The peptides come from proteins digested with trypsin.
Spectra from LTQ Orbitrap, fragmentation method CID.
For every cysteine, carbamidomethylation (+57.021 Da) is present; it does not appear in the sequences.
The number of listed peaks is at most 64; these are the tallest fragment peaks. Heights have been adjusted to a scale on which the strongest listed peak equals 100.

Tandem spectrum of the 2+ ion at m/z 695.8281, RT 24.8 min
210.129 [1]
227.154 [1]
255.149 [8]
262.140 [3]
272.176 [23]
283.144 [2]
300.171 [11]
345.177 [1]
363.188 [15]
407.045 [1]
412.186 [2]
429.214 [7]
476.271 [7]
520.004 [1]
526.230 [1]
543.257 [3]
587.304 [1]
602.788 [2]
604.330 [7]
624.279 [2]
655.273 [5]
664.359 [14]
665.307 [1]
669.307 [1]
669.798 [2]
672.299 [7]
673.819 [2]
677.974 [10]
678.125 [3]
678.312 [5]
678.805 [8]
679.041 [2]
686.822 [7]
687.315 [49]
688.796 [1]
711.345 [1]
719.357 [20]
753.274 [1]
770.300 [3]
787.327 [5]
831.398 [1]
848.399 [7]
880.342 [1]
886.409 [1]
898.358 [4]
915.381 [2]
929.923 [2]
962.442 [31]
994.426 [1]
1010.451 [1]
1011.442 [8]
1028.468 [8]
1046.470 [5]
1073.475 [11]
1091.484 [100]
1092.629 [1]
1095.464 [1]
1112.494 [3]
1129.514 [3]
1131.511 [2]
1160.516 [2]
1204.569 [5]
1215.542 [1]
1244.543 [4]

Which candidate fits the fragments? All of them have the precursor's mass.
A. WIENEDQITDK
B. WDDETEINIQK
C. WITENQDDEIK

Option A, WIENEDQITDK.

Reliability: firm
Fragment assignments: y2 (262.140); a2 (272.176); b2 (300.171); y3-H2O (345.177); y3 (363.188); b3 (429.214); y4 (476.271); b4-NH3 (526.230); b4 (543.257); y5-NH3 (587.304); y10^2+ (602.788); y5 (604.330); b5-NH3 (655.273); b5 (672.299); precursor-H2O^2+ (686.822); precursor-NH3^2+ (687.315); y6 (719.357); b6-NH3 (770.300); b6 (787.327); y7 (848.399); b7-NH3 (898.358); b7 (915.381); y8 (962.442); b8-H2O (1010.451); b8-NH3 (1011.442); b8 (1028.468); y9-H2O (1073.475); y9 (1091.484); b9-NH3 (1112.494); b9 (1129.514); y10 (1204.569); b10 (1244.543)